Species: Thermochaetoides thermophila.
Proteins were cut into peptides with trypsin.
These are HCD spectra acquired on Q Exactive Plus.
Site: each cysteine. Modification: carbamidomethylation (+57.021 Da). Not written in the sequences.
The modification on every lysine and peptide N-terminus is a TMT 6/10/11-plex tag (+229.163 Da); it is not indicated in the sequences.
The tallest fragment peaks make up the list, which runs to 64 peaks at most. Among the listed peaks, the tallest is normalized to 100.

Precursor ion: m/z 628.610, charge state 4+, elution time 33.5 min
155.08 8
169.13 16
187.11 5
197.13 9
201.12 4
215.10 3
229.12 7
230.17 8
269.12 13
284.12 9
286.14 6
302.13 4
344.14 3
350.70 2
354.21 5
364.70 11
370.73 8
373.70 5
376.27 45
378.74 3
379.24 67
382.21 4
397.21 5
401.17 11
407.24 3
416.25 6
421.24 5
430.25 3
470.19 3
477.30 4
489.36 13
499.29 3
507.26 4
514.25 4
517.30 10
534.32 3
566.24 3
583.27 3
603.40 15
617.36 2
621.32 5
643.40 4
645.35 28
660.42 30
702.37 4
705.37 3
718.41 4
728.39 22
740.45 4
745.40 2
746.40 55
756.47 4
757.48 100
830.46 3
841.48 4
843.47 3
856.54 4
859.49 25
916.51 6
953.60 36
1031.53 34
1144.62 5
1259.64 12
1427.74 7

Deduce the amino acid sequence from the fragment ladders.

Precursor: m/z 628.610; charge: 4+; neutral mass: 2510.411 Da.

The y series is read from the C-terminus and starts from water plus a proton (19.018):
y1 376.27: +357.25 = K(+229.16)
y2 489.36: +113.09 = L/I
y3 603.40: +114.04 = N
y4 660.42: +57.02 = G
y5 757.48: +97.06 = P
y6 856.54: +99.06 = V
y7 953.60: +97.06 = P
Gap between the last y ion and the whole peptide (MH+): 1557.82 = residues left unassigned

The b series goes from the N-terminus, and its starting value is a proton (1.007):
b1 416.25: +415.24 = W with the terminal +229.16
b2 517.30: +101.05 = T
b3 645.35: +128.05 = Q
b4 746.40: +101.05 = T
b5 859.49: +113.09 = L/I
b6 916.51: +57.02 = G
b7 1031.53: +115.02 = D
b8 1144.62: +113.09 = L/I
b9 1259.64: +115.02 = D

Between the cleavages of b 1259.64 and y 953.60, by the precursor mass: 299.19 = residues left unassigned

These singly charged ions give only part of the sequence: WTQTLGDLD[299.19 Da]PVPGNLK. L stands for leucine or isoleucine, which have the same mass.

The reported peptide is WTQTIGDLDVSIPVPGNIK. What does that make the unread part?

Gap 299.19 -> VSI (299.185)
Total: 2510.415 Da calculated, 2510.411 Da from the precursor.

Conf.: 0.99
Marked peaks: 757.48 y5, 379.24 y5++, 746.40 b4, 376.27 y1, 953.60 y7, 1031.53 b7, 660.42 y4, 645.35 b3, 859.49 b5, 728.39 b4-H2O, 169.13 internal PV-CO, 603.40 y3, 269.12 internal PGN, 489.36 y2, 1259.64 b9, 401.17 internal GDLD, 517.30 b2, 197.13 internal PV, 284.12 internal DVS-H2O, 370.73 y5-NH3++, 230.17 intact tag, 155.08 internal PG, 1427.74 b11-H2O, 229.12 internal DL, 416.25 b1, 916.51 b6, 286.14 internal IGD, 187.11 internal VS, 1144.62 b8, 856.54 y6, 302.13 internal DVS, 841.48 b5-H2O, 382.21 internal PGNI, 740.45 y5-NH3, 201.12 internal SI, 643.40 y4-NH3, 477.30 y7++, 215.10 internal DV, 344.14 internal DLD, 499.29 b2-H2O, 617.36 a3